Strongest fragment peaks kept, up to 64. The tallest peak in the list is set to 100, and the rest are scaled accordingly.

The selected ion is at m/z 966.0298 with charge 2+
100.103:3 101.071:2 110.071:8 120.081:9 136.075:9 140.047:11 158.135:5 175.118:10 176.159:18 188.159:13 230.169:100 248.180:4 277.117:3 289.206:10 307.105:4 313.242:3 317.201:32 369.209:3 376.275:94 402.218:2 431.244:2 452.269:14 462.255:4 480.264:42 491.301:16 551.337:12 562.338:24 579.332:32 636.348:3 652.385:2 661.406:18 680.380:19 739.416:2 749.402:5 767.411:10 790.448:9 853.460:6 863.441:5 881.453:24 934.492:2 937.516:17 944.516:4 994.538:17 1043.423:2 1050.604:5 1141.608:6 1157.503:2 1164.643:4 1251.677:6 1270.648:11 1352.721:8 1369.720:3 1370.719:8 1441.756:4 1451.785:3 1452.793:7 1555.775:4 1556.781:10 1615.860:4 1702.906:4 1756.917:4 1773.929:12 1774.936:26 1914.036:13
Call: (tmt)-SYVTSNIFEVADK(tmt) (prob. 99%)
PTMs: a TMT 6/10/11-plex tag on the N-terminus and a TMT 6/10/11-plex tag on K13; Monoisotopic mass: 1930.0453 Da; Share of listed intensity explained: 75%; Backbone bonds with an ion: 12 of 12; From protein: Clathrin/coatomer adaptor adaptin-like N-terminal domain-containing protein (NEMVEDRAFT_v1g102295, A7S2T7); Location: 398-410; Protein's organism: Nematostella vectensis; Neutral mass: 1930.045 Da; Order taken from the database: none
Peak labels: 376.275 [y1]; 491.301 [y2]; 562.338 [y3]; 661.406 [y4]; 790.448 [y5]; 937.516 [y6]; 1050.604 [y7]; 1164.643 [y8]; 1251.677 [y9]; 1352.721 [y10]; 1451.785 [y11]; 317.201 [b1]; 480.264 [b2]; 579.332 [b3]; 680.380 [b4]; 767.411 [b5]; 881.453 [b6]; 994.538 [b7]; 1141.608 [b8]; 1270.648 [b9]; 1369.720 [b10]; 1555.775 [b12]; 462.255 [b2-H2O]; 749.402 [b5-H2O]; 863.441 [b6-H2O]; 289.206 [a1]; 452.269 [a2]; 551.337 [a3]; 652.385 [a4]; 739.416 [a5]; 853.460 [a6]; 277.117 [int FE]; 120.081 [imm(F)]; 136.075 [imm(Y)]; 230.169 [cleaved tag]

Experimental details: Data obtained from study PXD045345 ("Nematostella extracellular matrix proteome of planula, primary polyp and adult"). The sample was taken from Nematostella vectensis. Experimental condition: material: decellularized mesoglea (extracellular matrix). Protease for the digest: trypsin. The experiment used Q Exactive as its mass spectrometer.